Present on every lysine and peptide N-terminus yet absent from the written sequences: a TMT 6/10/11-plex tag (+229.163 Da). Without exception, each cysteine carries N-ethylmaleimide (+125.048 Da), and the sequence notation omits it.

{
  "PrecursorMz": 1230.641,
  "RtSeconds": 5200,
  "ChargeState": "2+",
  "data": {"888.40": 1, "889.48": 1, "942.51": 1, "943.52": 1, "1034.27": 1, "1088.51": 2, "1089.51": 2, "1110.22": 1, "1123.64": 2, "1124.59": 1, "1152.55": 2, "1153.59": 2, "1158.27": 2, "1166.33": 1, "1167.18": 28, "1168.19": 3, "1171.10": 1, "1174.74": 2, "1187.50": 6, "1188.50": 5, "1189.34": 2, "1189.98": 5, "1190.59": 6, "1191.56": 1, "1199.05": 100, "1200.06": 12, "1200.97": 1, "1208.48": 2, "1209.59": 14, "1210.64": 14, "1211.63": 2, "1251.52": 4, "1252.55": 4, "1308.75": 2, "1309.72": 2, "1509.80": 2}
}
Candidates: {"SM(+15.99)M(+15.99)NGGLAEVPGLSFNFAK": "60%"}
Fragment assignments: 1209.59 -> y9, 1308.75 -> y10, 1152.55 -> b9, 1251.52 -> b10, 1153.59 -> b9 iso1

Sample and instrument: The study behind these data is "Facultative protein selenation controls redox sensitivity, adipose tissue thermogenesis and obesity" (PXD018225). The sample was prepared from Mus musculus. The digestion used trypsin. Tandem mass spectra were obtained on LTQ Orbitrap Velos by means of CID fragmentation. Fragment m/z values are accurate only to about 0.5.